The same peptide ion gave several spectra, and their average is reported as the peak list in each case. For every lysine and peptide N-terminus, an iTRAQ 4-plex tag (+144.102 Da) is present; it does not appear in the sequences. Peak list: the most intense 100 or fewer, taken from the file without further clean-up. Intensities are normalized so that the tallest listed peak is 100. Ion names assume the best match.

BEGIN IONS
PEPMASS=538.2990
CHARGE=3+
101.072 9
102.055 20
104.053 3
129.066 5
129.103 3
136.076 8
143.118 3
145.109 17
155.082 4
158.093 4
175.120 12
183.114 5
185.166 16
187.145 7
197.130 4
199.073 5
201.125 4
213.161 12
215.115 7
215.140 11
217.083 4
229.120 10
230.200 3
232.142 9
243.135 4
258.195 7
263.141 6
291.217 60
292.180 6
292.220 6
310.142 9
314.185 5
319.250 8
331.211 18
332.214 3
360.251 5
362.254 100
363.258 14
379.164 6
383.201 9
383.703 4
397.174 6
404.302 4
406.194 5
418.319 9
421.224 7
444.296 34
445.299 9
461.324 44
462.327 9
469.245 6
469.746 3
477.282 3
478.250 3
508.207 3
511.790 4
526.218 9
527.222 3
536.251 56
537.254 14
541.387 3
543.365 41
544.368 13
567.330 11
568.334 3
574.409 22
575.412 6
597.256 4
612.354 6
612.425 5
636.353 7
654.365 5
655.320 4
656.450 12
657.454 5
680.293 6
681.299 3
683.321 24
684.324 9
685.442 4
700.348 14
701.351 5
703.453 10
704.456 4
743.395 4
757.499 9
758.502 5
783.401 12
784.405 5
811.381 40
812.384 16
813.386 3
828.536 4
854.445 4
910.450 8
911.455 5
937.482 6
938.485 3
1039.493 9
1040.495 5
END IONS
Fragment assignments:
mz,ion
101.072,imm. Q
102.055,imm. E
145.109,cleaved tag
185.166,int. LV-CO
201.125,int. VE-CO
213.161,int. LV
215.140,int. EL-CO
229.120,int. VE
243.135,int. EL
291.217,y1
292.180,b1
292.220,y1 isotope
362.254,y2
363.258,y2 isotope
421.224,b2
444.296,y3-NH3
445.299,y3-NH3 isotope
461.324,y3
462.327,y3 isotope
536.251,b3
537.254,b3 isotope
574.409,y4
575.412,y4 isotope
655.320,a4
683.321,b4
684.324,b4 isotope
685.442,y5-H2O
703.453,y5
704.456,y5 isotope
811.381,b5
812.384,b5 isotope
813.386,b5 2nd isotope
910.450,b6
911.455,b6 isotope
1039.493,b7
1040.495,b7 isotope
First choice: FEDFQVELVAK
Estimated confidence: secure
Not ruled out: none in contention
Theoretical neutral mass: 1611.8752 Da
Intensity explained: 60%
Bonds covered: 10 of 10
Order not fixed by the main ion series: none

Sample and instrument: Material from Plasmodium falciparum was analysed. Precursors were fragmented using HCD.